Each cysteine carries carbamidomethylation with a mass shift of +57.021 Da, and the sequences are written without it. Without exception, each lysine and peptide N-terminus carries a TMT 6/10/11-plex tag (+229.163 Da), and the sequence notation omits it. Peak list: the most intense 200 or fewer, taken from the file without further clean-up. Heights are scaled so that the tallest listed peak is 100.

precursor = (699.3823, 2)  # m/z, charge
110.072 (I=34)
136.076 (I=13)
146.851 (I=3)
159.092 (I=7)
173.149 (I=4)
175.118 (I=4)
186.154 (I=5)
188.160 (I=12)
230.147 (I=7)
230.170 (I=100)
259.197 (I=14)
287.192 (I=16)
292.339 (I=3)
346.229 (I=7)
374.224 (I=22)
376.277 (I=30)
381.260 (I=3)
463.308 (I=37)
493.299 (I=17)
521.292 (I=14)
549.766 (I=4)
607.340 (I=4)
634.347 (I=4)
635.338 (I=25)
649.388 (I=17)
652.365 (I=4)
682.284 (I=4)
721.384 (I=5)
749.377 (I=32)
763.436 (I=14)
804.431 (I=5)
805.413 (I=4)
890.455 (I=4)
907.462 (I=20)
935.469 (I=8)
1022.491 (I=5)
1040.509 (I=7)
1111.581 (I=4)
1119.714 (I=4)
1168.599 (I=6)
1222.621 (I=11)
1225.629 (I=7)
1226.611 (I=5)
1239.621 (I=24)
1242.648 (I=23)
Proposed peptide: GSFNNWSK
Assignment confidence: 99%
Not ruled out: -
PTMs: only the fixed ones; Explained intensity: 66%; Protein match: 5'-AMP-activated protein kinase subunit beta-1 (PRKAB1, Q9Y478); Position in protein: 95-102; Species: Homo sapiens; Specificity: one end was not made by the enzyme; Residues whose order the peaks leave open: none
Ion assignments: [(230.170, "cleaved tag"), (463.308, "y2"), (749.377, "b5"), (376.277, "y1"), (635.338, "b4"), (374.224, "b2"), (907.462, "a6"), (649.388, "y3"), (493.299, "a3"), (287.192, "b1"), (763.436, "y4"), (259.197, "a1"), (521.292, "b3"), (935.469, "b6"), (159.092, "immonium W"), (346.229, "a2"), (1022.491, "b7"), (721.384, "a5"), (607.340, "a4"), (1111.581, "y7")]

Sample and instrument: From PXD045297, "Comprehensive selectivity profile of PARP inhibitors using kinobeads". The sample is from Homo sapiens. The sample: material: lysate mix of HEK293, K-562, HepG2 cells and placenta; method: kinobeads pull-down, TMT labelled. Protease for the digest: trypsin.